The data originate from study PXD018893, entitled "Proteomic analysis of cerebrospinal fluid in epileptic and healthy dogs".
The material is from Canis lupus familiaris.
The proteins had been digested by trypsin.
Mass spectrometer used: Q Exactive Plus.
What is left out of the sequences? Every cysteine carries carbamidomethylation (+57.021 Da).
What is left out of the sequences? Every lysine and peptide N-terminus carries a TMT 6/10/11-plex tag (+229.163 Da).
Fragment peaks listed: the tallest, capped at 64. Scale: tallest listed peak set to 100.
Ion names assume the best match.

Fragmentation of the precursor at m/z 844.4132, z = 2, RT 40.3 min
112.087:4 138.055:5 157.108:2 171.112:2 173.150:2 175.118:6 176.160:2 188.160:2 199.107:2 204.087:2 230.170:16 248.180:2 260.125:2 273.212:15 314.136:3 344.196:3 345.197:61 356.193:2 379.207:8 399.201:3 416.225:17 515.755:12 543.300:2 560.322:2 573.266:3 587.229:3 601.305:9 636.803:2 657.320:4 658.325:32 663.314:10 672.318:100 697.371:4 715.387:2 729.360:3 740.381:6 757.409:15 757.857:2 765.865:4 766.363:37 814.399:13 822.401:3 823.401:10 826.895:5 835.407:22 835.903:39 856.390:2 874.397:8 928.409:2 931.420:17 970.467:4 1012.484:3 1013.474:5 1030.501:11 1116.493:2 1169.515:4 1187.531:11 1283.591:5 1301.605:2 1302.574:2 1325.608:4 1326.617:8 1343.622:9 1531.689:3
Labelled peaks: 175.12: y1 +R, 416.23: y4 +PSG, 757.41: y7 +ANR, 379.21: y7++, 1030.50: y10 +ASD, 515.76: y10++, 573.27: y11++ +D, 1343.62: y13 +PT, 672.32: y13++, 345.20: b1 +D, 543.30: b3 +PT, 658.33: b4 +D, 729.36: b5 +A, 931.42: b7 +SD, 1116.49: b9 +AN, 636.80: b10++ +R, 157.11: y1-H2O, 399.20: y4-NH3, 740.38: y7-NH3, 1012.48: y10-H2O, 1013.47: y10-NH3, 1325.61: y13-H2O, 663.31: y13-H2O++, 835.41: prec-H2O++, 835.90: prec-NH3++, 171.11: PT-CO internal, 199.11: PT internal, 314.14: PTD internal, 587.23: PTDASD internal, 112.09: R-NH3 immonium, 230.17: whole tag
Best match: DPTDASDANRPSGR [very high, 99%]
Chemical formula: C64[13C]4H111N22[15N]O27; Precursor mass error: -0.3 ppm; Bonds covered: 8 of 13; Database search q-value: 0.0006; Precursor neutral mass: 1686.812 Da